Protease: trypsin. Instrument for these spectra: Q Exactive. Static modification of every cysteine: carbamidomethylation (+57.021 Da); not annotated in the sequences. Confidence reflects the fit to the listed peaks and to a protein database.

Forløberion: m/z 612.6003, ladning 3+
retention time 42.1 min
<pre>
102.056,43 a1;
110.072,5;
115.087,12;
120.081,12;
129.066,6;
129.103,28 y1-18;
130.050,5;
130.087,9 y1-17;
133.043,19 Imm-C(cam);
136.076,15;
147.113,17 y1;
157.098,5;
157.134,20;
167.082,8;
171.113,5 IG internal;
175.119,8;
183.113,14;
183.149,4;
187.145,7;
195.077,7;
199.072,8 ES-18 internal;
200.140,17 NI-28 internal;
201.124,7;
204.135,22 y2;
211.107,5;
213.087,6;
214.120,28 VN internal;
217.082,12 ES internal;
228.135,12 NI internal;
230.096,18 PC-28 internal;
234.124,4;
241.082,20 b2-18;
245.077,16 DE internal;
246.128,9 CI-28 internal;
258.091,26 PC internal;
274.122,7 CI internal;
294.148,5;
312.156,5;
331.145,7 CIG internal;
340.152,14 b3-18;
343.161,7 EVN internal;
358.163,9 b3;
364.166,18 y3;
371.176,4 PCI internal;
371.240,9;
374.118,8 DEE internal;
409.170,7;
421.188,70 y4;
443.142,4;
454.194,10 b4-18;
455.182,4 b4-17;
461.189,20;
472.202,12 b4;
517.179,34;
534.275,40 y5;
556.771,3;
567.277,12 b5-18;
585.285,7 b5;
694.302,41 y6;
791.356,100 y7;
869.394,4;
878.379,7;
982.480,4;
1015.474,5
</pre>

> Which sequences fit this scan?
1. EEVNIDEESPCIGCGK (confidence 99%)

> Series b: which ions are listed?
b3, b4 and b5.